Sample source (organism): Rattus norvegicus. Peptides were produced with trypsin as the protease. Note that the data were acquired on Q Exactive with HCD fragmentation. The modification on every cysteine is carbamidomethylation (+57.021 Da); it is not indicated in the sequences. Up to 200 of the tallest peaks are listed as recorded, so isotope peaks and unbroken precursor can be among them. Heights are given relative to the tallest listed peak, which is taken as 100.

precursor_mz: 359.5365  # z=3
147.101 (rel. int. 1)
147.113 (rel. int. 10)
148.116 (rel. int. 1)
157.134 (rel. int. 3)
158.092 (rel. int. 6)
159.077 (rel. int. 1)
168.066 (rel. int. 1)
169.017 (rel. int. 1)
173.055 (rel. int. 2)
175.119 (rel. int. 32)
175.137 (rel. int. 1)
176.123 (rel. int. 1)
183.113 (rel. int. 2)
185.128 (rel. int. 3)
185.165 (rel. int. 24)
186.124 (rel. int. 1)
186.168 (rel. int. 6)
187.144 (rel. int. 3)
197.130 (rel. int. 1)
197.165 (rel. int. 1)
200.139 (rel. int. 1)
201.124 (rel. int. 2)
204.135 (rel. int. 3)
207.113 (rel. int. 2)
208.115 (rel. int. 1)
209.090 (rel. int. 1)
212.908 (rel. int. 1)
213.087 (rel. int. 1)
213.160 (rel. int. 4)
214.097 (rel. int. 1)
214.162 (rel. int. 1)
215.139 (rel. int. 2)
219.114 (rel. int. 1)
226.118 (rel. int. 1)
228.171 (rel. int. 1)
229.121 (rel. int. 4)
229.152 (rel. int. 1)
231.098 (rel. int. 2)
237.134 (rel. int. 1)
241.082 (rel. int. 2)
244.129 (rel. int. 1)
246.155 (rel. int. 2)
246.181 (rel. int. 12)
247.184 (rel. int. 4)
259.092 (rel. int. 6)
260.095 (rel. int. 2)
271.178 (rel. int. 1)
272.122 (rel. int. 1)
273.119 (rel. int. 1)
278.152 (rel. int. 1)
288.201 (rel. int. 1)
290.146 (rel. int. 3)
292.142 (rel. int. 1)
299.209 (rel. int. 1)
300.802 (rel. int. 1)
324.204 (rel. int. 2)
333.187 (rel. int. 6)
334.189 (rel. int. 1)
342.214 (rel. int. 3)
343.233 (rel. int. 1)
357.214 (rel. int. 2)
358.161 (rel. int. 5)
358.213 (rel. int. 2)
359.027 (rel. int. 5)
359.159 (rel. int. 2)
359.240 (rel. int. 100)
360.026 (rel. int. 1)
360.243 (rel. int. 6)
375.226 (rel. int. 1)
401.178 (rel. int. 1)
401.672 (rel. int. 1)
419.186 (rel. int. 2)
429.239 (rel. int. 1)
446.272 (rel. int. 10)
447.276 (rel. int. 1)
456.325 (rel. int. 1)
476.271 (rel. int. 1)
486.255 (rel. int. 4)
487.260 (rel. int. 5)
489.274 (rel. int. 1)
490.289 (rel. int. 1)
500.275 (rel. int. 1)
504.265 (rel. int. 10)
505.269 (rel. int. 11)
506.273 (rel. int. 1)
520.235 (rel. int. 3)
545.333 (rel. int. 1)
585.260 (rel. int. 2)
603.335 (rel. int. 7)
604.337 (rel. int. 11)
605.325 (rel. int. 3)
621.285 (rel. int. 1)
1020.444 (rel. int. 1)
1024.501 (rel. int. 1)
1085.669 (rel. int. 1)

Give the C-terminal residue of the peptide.
Arginine (R).

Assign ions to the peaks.
175.119 y1 +R | 290.146 y2 +D | 419.186 y3 +E | 520.235 y4 +T | 621.285 y5 +T | 343.233 b3 +KTI | 456.325 b4 +L | 158.092 y1-17 | 273.119 y2-17 | 401.178 y3-18 | 176.123 y1 M+1

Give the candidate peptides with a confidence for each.
KTILTTEDR (near certain)

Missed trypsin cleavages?
It contains 1, located after K1.

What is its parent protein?
Flavin-containing monooxygenase 5 (Fmo5, Q8K4C0), residues 486 to 494.